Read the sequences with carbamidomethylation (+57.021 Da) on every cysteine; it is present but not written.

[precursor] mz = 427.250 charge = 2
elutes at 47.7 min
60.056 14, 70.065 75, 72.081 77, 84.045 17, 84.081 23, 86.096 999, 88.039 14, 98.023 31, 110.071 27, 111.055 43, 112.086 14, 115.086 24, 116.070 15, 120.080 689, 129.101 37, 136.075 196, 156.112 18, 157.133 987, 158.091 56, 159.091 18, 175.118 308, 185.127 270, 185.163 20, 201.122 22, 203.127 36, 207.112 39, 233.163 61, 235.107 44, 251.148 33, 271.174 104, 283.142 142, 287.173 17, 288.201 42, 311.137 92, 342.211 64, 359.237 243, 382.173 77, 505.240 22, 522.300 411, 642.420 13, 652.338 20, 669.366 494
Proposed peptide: ALFYALR
Confidence: 0.99
Alternatives: -
Chemical formula: C42H64N10O9; Theoretical neutral mass: 852.4858 Da; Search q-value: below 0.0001; Observed mass: 852.485 Da; Residues whose order the peaks leave open: A1-L2
Annotated peaks: 86.096 -> imm(L/I); 157.133 -> a2; 120.080 -> imm(F); 669.366 -> y5; 522.300 -> y4; 175.118 -> y1; 185.127 -> b2; 359.237 -> y3; 136.075 -> imm(Y); 283.142 -> internal-FY-CO; 271.174 -> y2-NH3; 311.137 -> internal-FY; 382.173 -> internal-FYA; 342.211 -> y3-NH3; 158.091 -> y1-NH3; 235.107 -> internal-YA; 288.201 -> y2; 207.112 -> internal-YA-CO; 652.338 -> y5-NH3; 112.086 -> imm(R-NH3)

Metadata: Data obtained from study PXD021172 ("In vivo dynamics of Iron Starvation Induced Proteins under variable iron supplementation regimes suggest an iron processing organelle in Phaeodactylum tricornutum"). The sample analysed here came from Phaeodactylum tricornutum. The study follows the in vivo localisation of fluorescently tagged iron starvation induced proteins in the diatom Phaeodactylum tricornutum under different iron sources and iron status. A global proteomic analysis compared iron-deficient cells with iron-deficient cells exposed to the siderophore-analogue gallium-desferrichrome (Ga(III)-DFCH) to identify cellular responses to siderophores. Sample conditions: material: cells. Proteolysis: trypsin. Spectra were acquired on Q Exactive Plus.